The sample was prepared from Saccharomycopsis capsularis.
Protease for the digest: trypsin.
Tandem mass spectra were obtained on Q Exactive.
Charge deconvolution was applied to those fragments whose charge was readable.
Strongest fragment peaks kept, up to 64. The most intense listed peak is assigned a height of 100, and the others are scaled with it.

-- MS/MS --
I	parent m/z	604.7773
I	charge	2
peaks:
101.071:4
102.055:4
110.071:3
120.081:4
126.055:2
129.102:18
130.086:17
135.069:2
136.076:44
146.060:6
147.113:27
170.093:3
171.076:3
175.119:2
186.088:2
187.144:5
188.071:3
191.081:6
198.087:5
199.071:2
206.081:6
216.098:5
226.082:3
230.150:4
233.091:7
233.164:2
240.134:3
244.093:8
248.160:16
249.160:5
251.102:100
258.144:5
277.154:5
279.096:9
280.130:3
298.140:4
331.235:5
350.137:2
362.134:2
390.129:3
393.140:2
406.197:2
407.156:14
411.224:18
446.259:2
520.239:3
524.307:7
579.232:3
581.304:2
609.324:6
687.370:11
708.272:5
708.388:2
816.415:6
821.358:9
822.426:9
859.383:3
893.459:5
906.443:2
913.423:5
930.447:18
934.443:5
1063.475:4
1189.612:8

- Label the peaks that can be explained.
  102.055 [Imm-E], 129.102 [y1-H2O], 130.086 [y1-NH3], 136.076 [Imm-Y], 147.113 [y1], 216.098 [int. NE-CO], 226.082 [int. NE-H2O], 230.150 [y2-H2O], 244.093 [int. NE], 248.160 [y2], 249.160 [int. YL-CO], 251.102 [a2], 277.154 [int. YL], 279.096 [b2], 393.140 [b3], 406.197 [int. EYL], 407.156 [int. YNE], 411.224 [y3], 520.239 [int. NEYL], 524.307 [y4], 687.370 [y5], 816.415 [y6], 913.423 [y7-NH3], 930.447 [y7]

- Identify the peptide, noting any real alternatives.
  DYNEYLYTK
Confidence: near certain

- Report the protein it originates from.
  Cytochrome b-c1 complex subunit 8 (DASC09_045220, A0AAV5QQQ0, Saccharomycopsis crataegensis), residues 76 to 84.